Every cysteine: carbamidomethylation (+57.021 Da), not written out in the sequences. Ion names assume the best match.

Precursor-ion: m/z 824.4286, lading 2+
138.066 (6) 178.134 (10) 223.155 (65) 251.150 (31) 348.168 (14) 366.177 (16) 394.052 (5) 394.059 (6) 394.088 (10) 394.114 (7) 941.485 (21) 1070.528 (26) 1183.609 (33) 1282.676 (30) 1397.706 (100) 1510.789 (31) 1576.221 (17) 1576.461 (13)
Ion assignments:
m/z 941.485: y8
m/z 1070.528: y9
m/z 1183.609: y10
m/z 1282.676: y11
m/z 1397.706: y12
m/z 1510.789: y13
m/z 251.150: b2
m/z 366.177: b3
m/z 348.168: b3-18
m/z 223.155: a2
Possible sequences:
- HIDVLENSLGFTFR (very likely)
Explained intensity: 83%
Peptide ends: one end was not made by the enzyme
Order not shown by the fragments: N7-R14

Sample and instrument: Species: Rattus norvegicus. Sample details: method: nanoLC-MS/MS, data-dependent acquisition, label-free. Digestion enzyme: trypsin.